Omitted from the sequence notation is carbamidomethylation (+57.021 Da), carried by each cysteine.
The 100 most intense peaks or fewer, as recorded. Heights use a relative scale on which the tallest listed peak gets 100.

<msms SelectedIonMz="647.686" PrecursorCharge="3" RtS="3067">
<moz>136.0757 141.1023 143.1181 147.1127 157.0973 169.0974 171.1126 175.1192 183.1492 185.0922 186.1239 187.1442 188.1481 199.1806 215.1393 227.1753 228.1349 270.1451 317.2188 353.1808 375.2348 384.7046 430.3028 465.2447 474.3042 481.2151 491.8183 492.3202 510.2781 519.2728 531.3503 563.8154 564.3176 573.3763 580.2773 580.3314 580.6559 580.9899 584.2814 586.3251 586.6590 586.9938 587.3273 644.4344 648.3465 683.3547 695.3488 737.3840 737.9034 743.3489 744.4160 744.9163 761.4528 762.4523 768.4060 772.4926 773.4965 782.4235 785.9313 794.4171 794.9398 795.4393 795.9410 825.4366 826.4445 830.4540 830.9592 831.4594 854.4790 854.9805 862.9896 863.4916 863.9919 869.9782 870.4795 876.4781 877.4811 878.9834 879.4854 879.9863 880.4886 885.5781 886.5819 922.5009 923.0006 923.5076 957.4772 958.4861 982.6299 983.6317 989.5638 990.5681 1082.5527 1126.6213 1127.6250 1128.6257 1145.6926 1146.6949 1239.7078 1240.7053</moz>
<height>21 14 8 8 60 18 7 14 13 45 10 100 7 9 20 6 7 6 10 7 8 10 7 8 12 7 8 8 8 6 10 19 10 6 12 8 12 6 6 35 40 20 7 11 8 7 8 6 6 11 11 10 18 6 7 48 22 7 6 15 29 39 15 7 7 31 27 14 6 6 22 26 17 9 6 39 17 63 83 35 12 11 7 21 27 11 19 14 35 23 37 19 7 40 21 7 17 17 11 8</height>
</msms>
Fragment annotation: 175.1192 is y1, 375.2348 is y3, 474.3042 is y4, 573.3763 is y5, 761.4528 is y7, 876.4781 is y8, 989.5638 is y9, 1126.6213 is y10, 563.8154 is y10++, 1239.7078 is y11, 744.4160 is y13++, 794.9398 is y14++, 830.4540 is y15++, 878.9834 is y16++, 586.3251 is y16+++, 922.5009 is y17++, 185.0922 is b2, 353.1808 is b4, 785.9313 is y14-H2O++, 869.9782 is y16-H2O++, 157.0973 is a2, 270.1451 is internal PAT, 564.3176 is y10++ isotope, 586.6590 is y16+++ isotope, 586.9938 is y16+++ 2nd isotope, 587.3273 is y16+++ 3rd isotope, 744.9163 is y13++ isotope, 762.4523 is y7 isotope, 795.4393 is y14++ isotope, 795.9410 is y14++ 2nd isotope, 830.9592 is y15++ isotope, 831.4594 is y15++ 2nd isotope, 870.4795 is y16-H2O++ isotope, 877.4811 is y8 isotope, 879.4854 is y16++ isotope, 879.9863 is y16++ 2nd isotope, 880.4886 is y16++ 3rd isotope, 923.0006 is y17++ isotope, 923.5076 is y17++ 2nd isotope, 990.5681 is y9 isotope, 1127.6250 is y10 isotope, 1128.6257 is y10 2nd isotope, 1240.7053 is y11 isotope
Rank 1: PSPATTFLHLDSTVVLSR
Conf.: secure, 99%
Also possible: none
Elemental formula: C87H141N23O27; Theoretical neutral mass: 1940.0367 Da; Intensity explained: 55%; Cleavages seen: 14 of 17; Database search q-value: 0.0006; Protein match: ATP synthase subunit beta (atpD, Q0K5M7); Position in protein: 313-330; Protein's organism: Cupriavidus necator; Neutral mass: 1940.036 Da

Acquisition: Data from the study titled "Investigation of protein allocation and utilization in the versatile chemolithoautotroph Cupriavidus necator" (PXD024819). The sample was prepared from Cupriavidus necator H16. The peptides come from proteins digested with trypsin. MS instrument: Q Exactive HF | fragmentation: HCD.